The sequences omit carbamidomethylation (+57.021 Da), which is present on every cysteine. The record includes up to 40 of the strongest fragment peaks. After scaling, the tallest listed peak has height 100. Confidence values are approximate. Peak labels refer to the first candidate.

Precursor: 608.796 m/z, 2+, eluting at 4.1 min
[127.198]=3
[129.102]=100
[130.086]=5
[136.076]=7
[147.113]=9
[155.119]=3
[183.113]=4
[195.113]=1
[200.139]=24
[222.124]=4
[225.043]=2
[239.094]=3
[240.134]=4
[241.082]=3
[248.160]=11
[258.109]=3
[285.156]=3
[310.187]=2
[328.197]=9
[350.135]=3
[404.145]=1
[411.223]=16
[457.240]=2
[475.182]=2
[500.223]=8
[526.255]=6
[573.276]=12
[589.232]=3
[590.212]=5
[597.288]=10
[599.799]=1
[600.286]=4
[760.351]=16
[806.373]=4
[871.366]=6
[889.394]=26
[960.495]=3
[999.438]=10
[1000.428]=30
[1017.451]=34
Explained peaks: y1 +K 147.113; y2 +T 248.160; y3 +Y 411.223; y4 +D 526.255; y5 +A 597.288; y6 +Y 760.351; y7 +E 889.394; y8 +Q 1017.451; y9 2+ +K 573.276; b2 +AK 200.139; b3 +Q 328.197; b4 +E 457.240; b7 +YAD 806.373; y1-H2O 129.102; y1-NH3 130.086; y8-H2O 999.438; y8-NH3 1000.428; y8-H2O 2+ 500.223; b2-NH3 183.113; b3-H2O 310.187; p-NH3 2+ 600.286; QE internal 258.109; YAD internal 350.135; immonium Y 136.076
First choice: AKQEYADYTK
Reliability: 99%
Competing matches: nothing close
Modified residues: none
Elemental formula: C54H81N13O19
Protein: 40S ribosomal protein S6 (RPS6, A0A2B4T0W8)
Taxon: Stylophora pistillata
Precursor neutral mass: 1215.577 Da
Residues whose order the peaks leave open: none

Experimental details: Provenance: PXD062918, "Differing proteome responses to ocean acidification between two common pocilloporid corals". The sample originates from Stylophora pistillata. Sample details: material: whole body tissue; treatment: seawater pCO2 ~480 ppm (control); time: 62 days; medium: seawater at 28 C; method: Q Exactive HF, label-free. Cleaved with trypsin. Fragmentation method: HCD.